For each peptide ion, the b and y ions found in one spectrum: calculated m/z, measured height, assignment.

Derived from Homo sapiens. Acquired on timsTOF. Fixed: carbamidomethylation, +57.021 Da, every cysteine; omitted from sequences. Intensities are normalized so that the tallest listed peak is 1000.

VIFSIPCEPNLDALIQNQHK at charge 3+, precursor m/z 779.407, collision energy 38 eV
213.160	474 "b2+";
360.228	244 "b3+";
447.260	286 "b4+";
526.273	301 "y4+";
654.332	258 "y5+";
695.875	474 "y12++";
880.500	122 "y7+";
888.939	1000 "y15++";
946.470	352 "b8+";
951.537	390 "y8+";
1062.531	174 "y18++";
1066.564	554 "y9+";
1157.566	108 "b10+";
1390.744	103 "y12+"

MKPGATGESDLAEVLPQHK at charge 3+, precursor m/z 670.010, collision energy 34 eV
260.143	550 "b2+";
284.172	715 "y2+";
361.221	166 "y6++";
461.261	344 "y8++";
487.716	689 "b10++";
509.283	1000 "y4+";
544.258	490 "b11++";
579.777	887 "b12++";
622.367	762 "y5+";
644.298	669 "b13++";
693.832	278 "b14++";
721.436	821 "y6+";
772.366	503 "b8+";
797.907	510 "y15++";
850.478	814 "y7+";
859.398	146 "b9+";
874.944	517 "y17++";
921.515	576 "y8+";
974.425	311 "b10+";
1034.599	689 "y9+";
1087.509	258 "b11+";
1158.546	391 "b12+";
1287.589	292 "b13+"

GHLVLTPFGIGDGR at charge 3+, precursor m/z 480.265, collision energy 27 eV
308.172	308 "b3+";
347.167	416 "y3+";
359.716	1000 "b7++";
404.189	979 "y4+";
407.240	535 "b4+";
409.711	676 "y8++";
517.273	200 "y5+";
520.324	211 "b5+";
574.294	887 "y6+";
621.372	438 "b6+";
718.425	65 "b7+";
721.363	286 "y7+";
818.416	319 "y8+"

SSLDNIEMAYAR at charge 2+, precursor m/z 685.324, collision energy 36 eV
246.156	142 "y2+";
288.155	201 "b3+";
403.182	153 "b4+";
409.219	294 "y3+";
480.257	314 "y4+";
517.225	166 "b5+";
611.297	221 "y5+";
630.309	66 "b6+";
740.340	1000 "y6+";
759.352	89 "b7+";
853.424	235 "y7+";
967.467	146 "y8+";
1082.494	135 "y9+";
1195.578	131 "y10+"

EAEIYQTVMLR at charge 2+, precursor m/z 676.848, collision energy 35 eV
330.130	1000 "b3+";
419.243	803 "y3+";
518.312	408 "y4+";
619.360	790 "y5+";
747.418	763 "y6+";
835.383	790 "b7+";
910.482	737 "y7+";
1023.566	631 "y8+"

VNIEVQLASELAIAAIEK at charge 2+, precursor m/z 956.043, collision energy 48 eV
456.245	1000 "b4+";
531.314	512 "y5+";
555.314	354 "b5+";
644.398	354 "y6+";
683.372	638 "b6+";
715.435	394 "y7+";
796.456	425 "b7+";
867.493	669 "b8+";
954.525	527 "b9+";
957.562	551 "y9+";
1044.594	378 "y10+";
1115.631	725 "y11+";
1356.773	465 "y13+";
1455.842	268 "y14+"

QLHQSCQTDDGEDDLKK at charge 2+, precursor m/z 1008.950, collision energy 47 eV
275.208	774 "y2+";
379.209	714 "b3+";
388.292	929 "y3+";
503.319	762 "y4+";
594.299	821 "b5+";
618.346	845 "y5+";
754.330	798 "b6+";
804.410	428 "y7+";
882.389	893 "b7+";
919.437	512 "y8+";
983.436	798 "b8+";
1034.464	536 "y9+";
1098.463	702 "b9+";
1135.511	1000 "y10+";
1213.490	536 "b10+";
1399.554	738 "b12+";
1423.601	464 "y12+";
1510.633	643 "y13+";
1638.691	774 "y14+"

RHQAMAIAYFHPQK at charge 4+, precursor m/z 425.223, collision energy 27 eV
372.224	437 "y3+";
404.716	697 "b7++";
422.226	289 "b3+";
440.235	782 "b8++";
493.263	556 "b4+";
509.283	655 "y4+";
624.303	246 "b5+";
656.352	1000 "y5+";
695.341	380 "b6+";
808.425	176 "b7+";
819.415	296 "y6+";
890.452	423 "y7+"

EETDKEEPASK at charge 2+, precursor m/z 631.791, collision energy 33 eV
259.092	533 "b2+";
305.182	325 "y3+";
360.140	1000 "b3+";
402.235	586 "y4+";
475.167	343 "b4+";
531.277	461 "y5+";
660.320	468 "y6+";
732.305	349 "b6+";
788.415	361 "y7+";
861.347	231 "b7+";
903.442	479 "y8+";
958.400	130 "b8+";
1004.490	479 "y9+";
1029.437	438 "b9+"

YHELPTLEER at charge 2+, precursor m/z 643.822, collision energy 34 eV
301.130	524 "b2+";
304.162	400 "y2+";
430.172	519 "b3+";
543.256	546 "b4+";
546.288	114 "y4+";
640.309	276 "b5+";
647.336	151 "y5+";
744.389	1000 "y6+";
857.473	313 "y7+";
983.483	449 "b8+";
986.515	567 "y8+";
1112.526	254 "b9+";
1123.574	124 "y9+"